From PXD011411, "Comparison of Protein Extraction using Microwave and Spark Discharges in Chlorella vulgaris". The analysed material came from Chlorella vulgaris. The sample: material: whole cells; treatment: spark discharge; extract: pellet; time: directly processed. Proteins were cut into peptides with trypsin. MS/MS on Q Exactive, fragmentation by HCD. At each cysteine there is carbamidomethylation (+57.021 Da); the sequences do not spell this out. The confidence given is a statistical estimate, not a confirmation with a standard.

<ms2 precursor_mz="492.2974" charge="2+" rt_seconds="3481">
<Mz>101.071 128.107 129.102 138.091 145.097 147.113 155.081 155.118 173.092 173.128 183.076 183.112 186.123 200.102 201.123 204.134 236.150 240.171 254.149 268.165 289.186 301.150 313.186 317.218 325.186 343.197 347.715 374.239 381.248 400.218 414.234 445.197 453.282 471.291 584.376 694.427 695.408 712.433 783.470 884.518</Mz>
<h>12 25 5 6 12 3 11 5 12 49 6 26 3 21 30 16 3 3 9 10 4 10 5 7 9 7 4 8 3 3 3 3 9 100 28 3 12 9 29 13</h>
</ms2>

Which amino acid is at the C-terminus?
K, that is, lysine.

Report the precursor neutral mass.
982.580 Da = 2 × (m/z − 1.00728).

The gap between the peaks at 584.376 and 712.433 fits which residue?
Observed 128.057, residue mass 128.059, matched to glutamine (Q).

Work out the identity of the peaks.
y1 +K 147.113; y2 +G 204.134; y3 +L 317.218; y4 +G 374.239; y5 +P 471.291; y5^2 236.150; y6 +L 584.376; y7 +Q 712.433; y8 +A 783.470; y9 +T 884.518; b2 +VT 201.123; b4 +AQ 400.218; y1-H2O 129.102; y2-H2O 186.123; y7-NH3 695.408; b2-H2O 183.112; b3-H2O 254.149; a2 173.128; internal TA-CO 145.097; internal PG 155.081; internal TA 173.092; internal AQ 200.102; internal LPG 268.165; internal TAQ 301.150; internal AQL 313.186; internal PGLG 325.186; internal LPGL 381.248; internal TAQL 414.234; immonium Q 101.071

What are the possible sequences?
VTAQLPGLGK
Estimated confidence: high
Competing matches: none

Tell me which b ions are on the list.
b2 and b4.

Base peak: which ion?
m/z 471.291 is assigned as y5, that is, the last 5 residues (PGLGK), charge 1+.